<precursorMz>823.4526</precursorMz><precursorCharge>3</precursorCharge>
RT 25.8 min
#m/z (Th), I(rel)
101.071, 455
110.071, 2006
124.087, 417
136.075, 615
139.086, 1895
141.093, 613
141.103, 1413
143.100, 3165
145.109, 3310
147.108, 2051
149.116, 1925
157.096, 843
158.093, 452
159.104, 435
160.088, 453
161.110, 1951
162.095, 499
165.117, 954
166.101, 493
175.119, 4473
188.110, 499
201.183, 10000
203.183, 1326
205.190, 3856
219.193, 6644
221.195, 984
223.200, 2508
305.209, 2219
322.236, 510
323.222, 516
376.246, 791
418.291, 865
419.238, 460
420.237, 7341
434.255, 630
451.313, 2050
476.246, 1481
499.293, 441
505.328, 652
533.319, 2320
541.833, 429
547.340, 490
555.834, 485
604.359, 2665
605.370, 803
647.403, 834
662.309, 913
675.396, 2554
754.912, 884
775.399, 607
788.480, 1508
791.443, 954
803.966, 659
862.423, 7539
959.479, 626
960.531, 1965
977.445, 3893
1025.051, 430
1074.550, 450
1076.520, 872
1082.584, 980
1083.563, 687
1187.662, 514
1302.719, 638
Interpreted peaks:
158.093 y_1-17
175.119 y_1
305.209 whole tag
420.237 b_1
476.246 y_4
505.328 a_2
533.319 b_2
604.359 b_3
647.403 a_4
662.309 y_6
675.396 b_4
754.912 y_11^2
775.399 y_7
788.480 b_5
803.966 b_10^2
862.423 y_8
960.531 b_7
977.445 y_9
1025.051 y_17^2
1076.520 y_10
Peptide candidates: {"(+304.21)-DLAALGDK(+304.21)VN(+0.98)SLGETAER": "99%"}
Chemical formula: C91[13C]14H178N28[15N]2O37
Intensity explained: 41%
Cleavages seen: 13 of 17
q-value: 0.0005
Protein: Spectrin alpha chain, non-erythrocytic 1 (A0A3Q1EVZ1)
Protein's organism: Acanthochromis polyacanthus
Order taken from the database: G6-D7, G13-E14, T15-E17

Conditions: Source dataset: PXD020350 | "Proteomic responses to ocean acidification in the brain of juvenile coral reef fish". This one is from Acanthochromis polyacanthus. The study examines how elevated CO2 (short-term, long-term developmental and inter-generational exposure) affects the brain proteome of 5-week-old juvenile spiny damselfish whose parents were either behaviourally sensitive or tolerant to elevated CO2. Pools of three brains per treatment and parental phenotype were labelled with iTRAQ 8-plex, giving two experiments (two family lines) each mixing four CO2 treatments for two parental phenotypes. The sample: material: whole brain; time: juvenile, 5 weeks old; extract: protein, tryptic peptides, SCX fractionated; mixed channels: control and elevated CO2 (short-term, long-term, inter-generational) for sensitive and tolerant parental phenotypes. Proteins were cut into peptides with trypsin. Analysis was carried out on Q Exactive HF.